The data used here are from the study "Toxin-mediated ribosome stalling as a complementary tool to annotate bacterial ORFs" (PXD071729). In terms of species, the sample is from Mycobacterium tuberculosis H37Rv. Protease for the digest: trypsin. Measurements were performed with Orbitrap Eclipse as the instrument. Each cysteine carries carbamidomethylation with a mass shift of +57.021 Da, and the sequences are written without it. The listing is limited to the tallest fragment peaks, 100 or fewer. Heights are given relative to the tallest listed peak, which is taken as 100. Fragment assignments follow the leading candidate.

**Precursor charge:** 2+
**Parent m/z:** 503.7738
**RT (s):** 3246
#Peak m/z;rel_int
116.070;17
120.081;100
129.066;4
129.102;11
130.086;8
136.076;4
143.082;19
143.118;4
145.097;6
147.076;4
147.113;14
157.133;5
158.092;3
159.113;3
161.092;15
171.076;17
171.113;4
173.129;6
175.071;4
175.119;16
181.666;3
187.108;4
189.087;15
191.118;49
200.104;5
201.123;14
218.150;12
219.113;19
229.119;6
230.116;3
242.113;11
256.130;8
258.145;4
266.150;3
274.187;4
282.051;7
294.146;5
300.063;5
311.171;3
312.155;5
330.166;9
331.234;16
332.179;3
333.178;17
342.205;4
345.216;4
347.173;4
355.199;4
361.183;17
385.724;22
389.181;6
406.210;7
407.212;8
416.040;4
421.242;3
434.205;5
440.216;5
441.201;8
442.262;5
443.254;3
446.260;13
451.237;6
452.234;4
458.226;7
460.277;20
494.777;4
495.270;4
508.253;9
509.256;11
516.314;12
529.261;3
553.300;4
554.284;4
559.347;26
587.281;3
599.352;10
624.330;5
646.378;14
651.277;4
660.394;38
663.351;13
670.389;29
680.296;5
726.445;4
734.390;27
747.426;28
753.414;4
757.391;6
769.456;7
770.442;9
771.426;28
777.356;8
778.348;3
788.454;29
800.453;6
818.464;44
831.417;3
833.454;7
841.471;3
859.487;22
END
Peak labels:
* 129.102 = y1-H2O
* 130.086 = y1-NH3
* 147.113 = y1
* 161.092 = a2
* 171.076 = b2-H2O
* 189.087 = b2
* 242.113 = b3-H2O
* 258.145 = y2-H2O
* 333.178 = y3
* 446.260 = y4
* 559.347 = y5
* 646.378 = y6
* 747.426 = y7
* 800.453 = y8-H2O
* 818.464 = y8
Match: STATSLLGEK, 0.99
Mods: none
Chemical formula: C42H75N11O17
Monoisotopic mass: 1005.5342 Da
Mass error: -1.2 ppm
Share of listed intensity explained: 22%
Bond coverage: 7 of 9
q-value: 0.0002
Species: Mycobacterium tuberculosis
Stretches of unproven order: S1-T2, G8-E9